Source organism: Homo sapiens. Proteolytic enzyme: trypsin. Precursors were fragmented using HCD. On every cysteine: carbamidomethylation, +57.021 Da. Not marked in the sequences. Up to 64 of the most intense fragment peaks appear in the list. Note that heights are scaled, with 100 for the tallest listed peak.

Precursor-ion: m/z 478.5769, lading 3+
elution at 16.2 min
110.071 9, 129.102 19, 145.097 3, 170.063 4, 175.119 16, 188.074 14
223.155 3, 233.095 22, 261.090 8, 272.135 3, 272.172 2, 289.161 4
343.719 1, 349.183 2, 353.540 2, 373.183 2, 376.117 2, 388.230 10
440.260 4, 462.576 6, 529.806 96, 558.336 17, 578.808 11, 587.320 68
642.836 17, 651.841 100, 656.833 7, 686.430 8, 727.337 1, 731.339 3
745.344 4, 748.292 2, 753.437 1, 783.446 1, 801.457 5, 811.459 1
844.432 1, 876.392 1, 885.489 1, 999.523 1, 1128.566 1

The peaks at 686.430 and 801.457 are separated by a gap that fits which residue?
It works out to 115.027, which fits aspartate (D) (residue mass 115.027).

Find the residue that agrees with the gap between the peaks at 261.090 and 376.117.
The peaks are 115.027 apart, matching aspartate (D) with residue mass 115.027.

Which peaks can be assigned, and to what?
  175.119 y1 +R
  289.161 y2 +N
  388.230 y3 +V
  558.336 y5 +GL
  686.430 y6 +K
  343.719 y6^2
  801.457 y7 +D
  529.806 y9^2 +TR
  353.540 y9^3
  587.320 y10^2 +D
  651.841 y11^2 +E
  261.090 b2 +ME
  376.117 b3 +D
  748.292 b6 +TRD
  876.392 b7 +K
  272.135 y2-17
  783.446 y7-18
  578.808 y10-17^2
  642.836 y11-18^2
  233.095 a2
  373.183 internal-DTR

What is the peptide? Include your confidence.
MEDTRDKGLVNR
How sure: near certain